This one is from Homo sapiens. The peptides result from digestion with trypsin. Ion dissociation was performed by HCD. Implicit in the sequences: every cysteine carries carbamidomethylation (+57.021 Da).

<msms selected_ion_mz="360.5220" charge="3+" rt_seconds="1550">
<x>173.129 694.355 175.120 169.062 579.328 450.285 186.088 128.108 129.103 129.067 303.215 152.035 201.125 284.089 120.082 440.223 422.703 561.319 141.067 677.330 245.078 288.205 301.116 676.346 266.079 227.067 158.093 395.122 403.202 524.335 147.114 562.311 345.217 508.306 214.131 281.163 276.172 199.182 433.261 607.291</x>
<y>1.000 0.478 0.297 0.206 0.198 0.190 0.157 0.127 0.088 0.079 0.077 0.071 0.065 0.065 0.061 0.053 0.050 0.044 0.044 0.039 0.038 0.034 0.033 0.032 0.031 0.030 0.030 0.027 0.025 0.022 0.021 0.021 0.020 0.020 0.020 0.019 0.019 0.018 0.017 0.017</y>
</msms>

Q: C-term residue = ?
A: Residue: arginine (R).

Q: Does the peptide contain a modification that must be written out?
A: None.

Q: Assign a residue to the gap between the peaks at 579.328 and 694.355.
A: The observed gap, 115.027, agrees with the residue mass of aspartate (D), 115.027.

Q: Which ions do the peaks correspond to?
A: 175.12 (y1+ +R), 303.22 (y2+ +K), 450.29 (y3+ +F), 579.33 (y4+ +E), 694.36 (y5+ +D), 440.22 (y7++ +GQ), 201.13 (b2+ +SI), 158.09 (y1-NH3+), 433.26 (y3-NH3+), 561.32 (y4-H2O+), 281.16 (y4-H2O++), 676.35 (y5-H2O+), 677.33 (y5-NH3+), 403.20 (y6-NH3++), 173.13 (a2+), 186.09 (int GQ), 227.07 (int DE-H2O), 245.08 (int DE), 276.17 (int FK), 301.12 (int GQD), 120.08 (imm(F))

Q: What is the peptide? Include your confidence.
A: SIGQDEFKR [high, 99%]